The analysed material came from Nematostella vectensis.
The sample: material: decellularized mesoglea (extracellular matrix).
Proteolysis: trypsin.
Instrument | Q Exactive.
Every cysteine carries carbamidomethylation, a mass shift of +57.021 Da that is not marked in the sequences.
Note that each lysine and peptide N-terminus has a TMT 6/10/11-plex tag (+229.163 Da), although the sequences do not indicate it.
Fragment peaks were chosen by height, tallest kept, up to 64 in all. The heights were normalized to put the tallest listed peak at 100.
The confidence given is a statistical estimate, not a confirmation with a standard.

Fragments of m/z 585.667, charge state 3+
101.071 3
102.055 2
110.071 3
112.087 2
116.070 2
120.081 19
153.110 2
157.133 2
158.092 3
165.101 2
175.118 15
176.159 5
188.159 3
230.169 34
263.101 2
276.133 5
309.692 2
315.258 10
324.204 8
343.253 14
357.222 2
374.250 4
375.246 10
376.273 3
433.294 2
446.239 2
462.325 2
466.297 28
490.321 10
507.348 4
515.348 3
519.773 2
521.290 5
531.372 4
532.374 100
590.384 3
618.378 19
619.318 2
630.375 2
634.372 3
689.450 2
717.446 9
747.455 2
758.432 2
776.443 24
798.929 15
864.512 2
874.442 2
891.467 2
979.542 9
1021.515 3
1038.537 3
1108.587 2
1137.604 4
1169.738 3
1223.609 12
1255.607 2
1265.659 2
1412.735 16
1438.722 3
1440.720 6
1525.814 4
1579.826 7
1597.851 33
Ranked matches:
#1 VVW(+3.99)VDEFDKR (moderate)
#2 VVW(+3.99)VDFEDKR (very low)
Precursor neutral mass: 1753.979 Da
Peaks accounted for, taking the likeliest candidate:
- y2, 532.374
- cleaved tag, 230.169
- imm. F, 120.081
- b3, 618.378
- y1, 175.118
- b8, 1223.609
- b4, 717.446
- y3²⁺, 324.204
- y7, 1137.604
- y6, 1038.537
- y2-NH3, 515.348
- y6-NH3, 1021.515
- y1-NH3, 158.092
- a3, 590.384
- imm. R-NH3, 112.087
- a4, 689.450
- y6²⁺, 519.773
- y3-NH3, 630.375
- b7, 1108.587
- FD internal, 263.101
- imm. E, 102.055